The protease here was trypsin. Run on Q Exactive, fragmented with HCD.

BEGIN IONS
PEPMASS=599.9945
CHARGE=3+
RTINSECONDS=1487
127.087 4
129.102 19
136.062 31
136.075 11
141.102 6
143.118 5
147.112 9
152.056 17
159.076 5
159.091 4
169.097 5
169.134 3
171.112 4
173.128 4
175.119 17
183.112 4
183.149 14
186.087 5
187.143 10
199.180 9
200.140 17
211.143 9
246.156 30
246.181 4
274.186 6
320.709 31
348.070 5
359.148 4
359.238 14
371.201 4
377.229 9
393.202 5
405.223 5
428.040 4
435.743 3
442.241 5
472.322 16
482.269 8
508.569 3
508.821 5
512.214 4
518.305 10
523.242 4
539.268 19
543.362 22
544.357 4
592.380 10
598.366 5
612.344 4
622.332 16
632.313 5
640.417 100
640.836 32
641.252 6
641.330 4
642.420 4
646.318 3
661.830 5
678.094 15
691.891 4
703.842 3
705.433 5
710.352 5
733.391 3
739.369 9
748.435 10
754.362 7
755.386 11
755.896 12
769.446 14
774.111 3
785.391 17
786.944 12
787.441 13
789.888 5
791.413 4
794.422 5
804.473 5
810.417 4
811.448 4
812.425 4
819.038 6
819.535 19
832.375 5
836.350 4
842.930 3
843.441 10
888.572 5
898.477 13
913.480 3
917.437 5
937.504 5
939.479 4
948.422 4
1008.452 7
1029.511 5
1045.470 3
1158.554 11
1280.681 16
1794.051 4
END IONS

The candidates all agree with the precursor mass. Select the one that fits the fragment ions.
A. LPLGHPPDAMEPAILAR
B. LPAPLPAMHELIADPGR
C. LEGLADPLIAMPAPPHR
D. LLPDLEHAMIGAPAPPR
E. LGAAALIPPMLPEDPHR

LPLGHPPDAMEPAILAR, candidate A.

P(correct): 99%
Peak identities: 175.119 (y1); 246.156 (y2); 359.238 (y3); 472.322 (y4); 543.362 (y5); 640.417 (y6); 320.709 (y6^2); 769.446 (y7); 1280.681 (y12); 640.836 (y12^2); 794.422 (y15^2); 842.930 (y16^2); 211.143 (b2); 518.305 (b5); 898.477 (b9); 1029.511 (b10); 1158.554 (b11); 812.425 (b16^2); 442.241 (y8-NH3^2); 632.313 (y12-NH3^2); 405.223 (b8-H2O^2); 183.149 (a2); 141.102 (internal-PA-CO); 143.118 (internal-LG-CO); 169.097 (internal-PA); 171.112 (internal-LG); 512.214 (internal-PPDAM)